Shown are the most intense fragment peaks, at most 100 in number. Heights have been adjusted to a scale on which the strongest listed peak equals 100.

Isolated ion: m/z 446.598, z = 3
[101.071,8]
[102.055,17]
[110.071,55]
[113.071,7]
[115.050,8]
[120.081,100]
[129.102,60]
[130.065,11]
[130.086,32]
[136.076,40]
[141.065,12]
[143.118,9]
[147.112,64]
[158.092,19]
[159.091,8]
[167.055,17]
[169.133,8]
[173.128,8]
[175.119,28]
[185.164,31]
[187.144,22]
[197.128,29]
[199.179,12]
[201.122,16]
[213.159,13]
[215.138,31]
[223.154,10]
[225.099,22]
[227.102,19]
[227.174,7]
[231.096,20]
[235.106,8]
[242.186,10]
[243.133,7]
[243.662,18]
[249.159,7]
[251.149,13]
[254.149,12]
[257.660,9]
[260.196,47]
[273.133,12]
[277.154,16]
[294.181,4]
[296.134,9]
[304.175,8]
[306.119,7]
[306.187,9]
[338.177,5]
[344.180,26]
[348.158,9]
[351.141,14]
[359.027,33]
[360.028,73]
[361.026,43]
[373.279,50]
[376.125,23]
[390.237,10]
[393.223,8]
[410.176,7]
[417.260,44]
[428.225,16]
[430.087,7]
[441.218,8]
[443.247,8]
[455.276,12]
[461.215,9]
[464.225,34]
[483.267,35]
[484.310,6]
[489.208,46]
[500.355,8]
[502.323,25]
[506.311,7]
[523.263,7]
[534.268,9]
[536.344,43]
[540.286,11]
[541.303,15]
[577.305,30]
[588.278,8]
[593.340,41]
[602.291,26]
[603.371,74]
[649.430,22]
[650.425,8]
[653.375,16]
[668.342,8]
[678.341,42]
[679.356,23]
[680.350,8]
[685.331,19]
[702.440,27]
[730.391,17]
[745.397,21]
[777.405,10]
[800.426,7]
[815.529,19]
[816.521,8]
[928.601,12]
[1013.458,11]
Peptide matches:
#1 NASHILVTELLK - 0.99
PTMs: none
Chemical formula: C60H104N16O18
Calculated mass: 1336.7715 Da
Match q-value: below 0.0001
Source protein: Inhibitory regulator protein IRA1 (IRA1, P18963)
Residues: 1725-1736
Species: Saccharomyces cerevisiae
Order not shown by the fragments: N1-H4
Explained peaks:
102.055 → immonium E
110.071 → immonium H
129.102 → y1-H2O
130.086 → y1-NH3
147.112 → y1
158.092 → a2
187.144 → y3++
242.186 → y2-H2O
260.196 → y2
296.134 → internal-ASH
344.180 → internal-TEL
373.279 → y3
410.176 → b4
443.247 → internal-LVTE
484.310 → y4-H2O
502.323 → y4
523.263 → b5
603.371 → y5
702.440 → y6
815.529 → y7
928.601 → y8

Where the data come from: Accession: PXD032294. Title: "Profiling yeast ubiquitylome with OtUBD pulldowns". The biological source of the sample is Saccharomyces cerevisiae. Experimental condition: material: whole cell lysate, affinity pulldown eluate; medium: YPD; time: mid-exponential phase. The digestion used trypsin. Instrument for these spectra: Q Exactive.